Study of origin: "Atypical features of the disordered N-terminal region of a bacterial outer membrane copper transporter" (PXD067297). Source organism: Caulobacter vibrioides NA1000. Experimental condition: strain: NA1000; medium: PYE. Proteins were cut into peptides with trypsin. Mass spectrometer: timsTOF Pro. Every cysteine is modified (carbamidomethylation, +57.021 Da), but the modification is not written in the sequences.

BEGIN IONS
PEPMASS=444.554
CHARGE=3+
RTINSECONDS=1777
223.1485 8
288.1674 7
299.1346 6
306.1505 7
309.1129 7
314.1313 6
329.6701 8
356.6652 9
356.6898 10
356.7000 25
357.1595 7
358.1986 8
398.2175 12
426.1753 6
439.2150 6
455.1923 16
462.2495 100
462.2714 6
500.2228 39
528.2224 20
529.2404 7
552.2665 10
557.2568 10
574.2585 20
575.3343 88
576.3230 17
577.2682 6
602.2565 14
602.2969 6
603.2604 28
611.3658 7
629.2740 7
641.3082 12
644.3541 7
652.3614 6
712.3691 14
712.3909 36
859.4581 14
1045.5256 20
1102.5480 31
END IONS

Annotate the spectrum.
462.25 y4, 575.33 y5 +I, 288.17 y5^2, 712.39 y6 +H, 356.70 y6^2, 859.46 y7 +F, 1045.53 y9 +GE, 1102.55 y10 +G, 602.30 y11^2 +T, 455.19 b5-H2O, 602.26 b6-H2O, 398.22 int(FHI)

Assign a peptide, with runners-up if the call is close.
QTGGEFHIGVMR
Conf.: 99%

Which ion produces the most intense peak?
Assignment for m/z 462.2495: y4, i.e. the last 4 residues (GVMR), charge 1+.